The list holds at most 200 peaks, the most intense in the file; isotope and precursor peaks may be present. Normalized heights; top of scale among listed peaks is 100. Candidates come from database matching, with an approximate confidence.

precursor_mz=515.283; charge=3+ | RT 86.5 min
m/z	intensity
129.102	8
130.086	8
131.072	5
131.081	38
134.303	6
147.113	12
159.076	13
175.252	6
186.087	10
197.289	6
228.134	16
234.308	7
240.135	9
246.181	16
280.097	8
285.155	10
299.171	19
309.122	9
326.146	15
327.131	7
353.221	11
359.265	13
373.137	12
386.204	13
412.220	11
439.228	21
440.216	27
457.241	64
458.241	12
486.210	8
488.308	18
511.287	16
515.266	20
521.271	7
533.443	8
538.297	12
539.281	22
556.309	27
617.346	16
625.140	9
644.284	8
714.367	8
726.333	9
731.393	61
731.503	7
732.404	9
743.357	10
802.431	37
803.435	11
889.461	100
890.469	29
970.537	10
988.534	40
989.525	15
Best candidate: SALNAVVSANEELVK (prob. 0.99)
PTMs: none; Chemical formula: C66H114N18O24; Intensity explained: 75%; Cleavages seen: 12 of 14; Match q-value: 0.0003; Observed mass: 1542.827 Da; Order taken from the database: S1-A2, L3-N4
Interpreted peaks: 129.102 y1-H2O; 130.086 y1-NH3; 131.081 a2; 147.113 y1; 159.076 b2; 186.087 internal NA; 228.134 internal LN; 246.181 y2; 285.155 internal NAV; 299.171 internal ALN; 359.265 y3; 373.137 internal NEE; 386.204 b4; 439.228 b5-H2O; 440.216 b5-NH3; 457.241 b5; 458.241 b5 M+1; 488.308 y4; 538.297 b6-H2O; 539.281 b6-NH3; 556.309 b6; 617.346 y5; 714.367 y6-NH3; 731.393 y6; 802.431 y7; 803.435 y7 M+1; 889.461 y8; 890.469 y8 M+1; 988.534 y9

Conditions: The biological source of the sample is Arabidopsis thaliana. Sample details: material: leaf; extract: anti-GFP immunoprecipitate, on-bead tryptic digest. For digestion, trypsin was used. Instrument for these spectra: LTQ Orbitrap.